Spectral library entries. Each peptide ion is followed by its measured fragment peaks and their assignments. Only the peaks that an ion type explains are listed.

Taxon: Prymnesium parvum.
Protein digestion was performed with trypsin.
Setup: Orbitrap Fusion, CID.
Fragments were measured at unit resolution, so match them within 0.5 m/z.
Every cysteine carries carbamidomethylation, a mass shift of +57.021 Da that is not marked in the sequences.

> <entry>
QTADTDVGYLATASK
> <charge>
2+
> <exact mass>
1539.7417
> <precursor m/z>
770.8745
1311.58,7 "y13"
1240.70,8 "y12"
1125.64,9 "y11"
1024.62,15 "y10"
934.29,7 "b9-NH3"
909.58,10 "y9"
810.53,65 "y8"
761.89,100 "parent-H2O²⁺"
753.36,23 "y7"
731.40,9 "b7"
714.26,7 "b7-NH3"
615.23,23 "b6-NH3"
590.34,12 "y6"
500.20,7 "b5-NH3"
477.27,10 "y5"
406.19,7 "y4"
389.17,9 "y4-NH3"
//
Posterior probability: 99%

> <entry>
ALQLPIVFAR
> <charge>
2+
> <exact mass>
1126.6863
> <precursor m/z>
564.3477
943.57,11 "y8"
815.48,26 "y7"
702.42,100 "y6"
636.42,4 "b6"
555.34,33 "parent-H2O²⁺"
492.21,8 "y4"
472.33,27 "y8²⁺"
426.26,51 "b4"
313.15,44 "b3"
246.14,7 "y2"
185.18,4 "b2"
//
Posterior probability: 99%

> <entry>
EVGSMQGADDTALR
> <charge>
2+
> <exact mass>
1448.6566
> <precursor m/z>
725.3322
946.45,25 "y9"
929.46,13 "y9-NH3"
818.44,100 "y8"
761.38,29 "y7"
717.28,41 "parent-NH3²⁺"
716.77,42 "parent-H2O²⁺"
690.36,45 "y6"
672.28,20 "b7-NH3 or y6-H2O"
632.34,17 "b6"
615.24,17 "b6-NH3"
614.20,16 "b6-H2O"
575.30,13 "y5"
504.26,14 "b5"
487.18,13 "b5-H2O 13C"
486.17,36 "b5-H2O"
460.28,14 "y4"
355.08,16 "b4-H2O"
288.23,13 "y2"
//
Posterior probability: 99%

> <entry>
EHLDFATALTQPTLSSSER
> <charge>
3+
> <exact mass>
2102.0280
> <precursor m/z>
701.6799
1228.65,4 "b11 13C"
1227.61,8 "b11"
1209.60,4 "b11-H2O"
1105.51,8 "y10"
1004.44,11 "y9"
998.47,17 "b9"
886.29,3 "b8 13C"
885.46,14 "b8"
877.40,19 "y8 13C"
876.46,100 "y8"
858.45,8 "y8-H2O"
813.40,5 "b15²⁺"
779.37,4 "y7"
769.83,4 "b14²⁺"
761.05,7 "b14-H2O²⁺"
678.33,7 "y6"
614.33,24 "b11²⁺ or a5"
605.28,21 "b11-H2O²⁺"
565.28,14 "y5"
553.28,5 "y10²⁺"
550.29,18 "b10²⁺"
541.29,16 "b10-H2O²⁺"
502.74,4 "y9²⁺"
499.76,11 "b9²⁺"
478.20,10 "y4"
443.38,3 "b8²⁺"
438.71,19 "y8²⁺"
391.21,4 "y3"
//
Posterior probability: 99%